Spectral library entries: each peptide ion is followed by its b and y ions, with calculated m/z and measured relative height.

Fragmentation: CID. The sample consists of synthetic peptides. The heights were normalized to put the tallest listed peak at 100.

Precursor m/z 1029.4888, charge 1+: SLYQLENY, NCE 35
-----
296.12/2 = y2
364.19/4 = b3
425.17/8 = y3
492.25/14 = b4
538.25/24 = y4
605.33/60 = b5
666.31/25 = y5
734.37/100 = b6
829.37/51 = y6
848.41/90 = b7
-----

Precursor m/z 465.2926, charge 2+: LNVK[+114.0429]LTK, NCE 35
-----
147.11/14 = y1
228.13/72 = b2
248.16/28 = y2
285.17/1 = b4++
302.19/2 = y4++
327.20/19 = b3
341.72/3 = b5++
351.73/8 = y5++
361.24/30 = y3
392.24/2 = b6++
408.75/83 = y6++
569.34/16 = b4
603.38/84 = y4
682.42/26 = b5
702.45/100 = y5
783.47/35 = b6
816.49/23 = y6
-----

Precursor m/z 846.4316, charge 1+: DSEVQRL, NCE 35
-----
332.11/2 = b3
431.18/2 = b4
515.33/17 = y4
644.37/1 = y5
715.34/10 = b6
731.40/100 = y6
-----

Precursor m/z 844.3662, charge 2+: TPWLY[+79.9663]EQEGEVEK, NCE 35
-----
276.16/3 = y2
375.22/5 = y3
385.19/9 = b3
498.27/8 = b4
504.27/2 = y4
561.29/18 = y5
652.28/3 = y10++
690.33/12 = y6
741.30/11 = b5
745.32/100 = y11++
793.84/36 = y12++
818.39/15 = y7
870.34/8 = b6
947.43/24 = y8
998.40/6 = b7
1127.44/9 = b8
1184.47/2 = b9
1190.46/70 = y9
1303.55/31 = y10
1313.51/8 = b10
1412.58/6 = b11
1489.62/12 = y11
1541.62/7 = b12
-----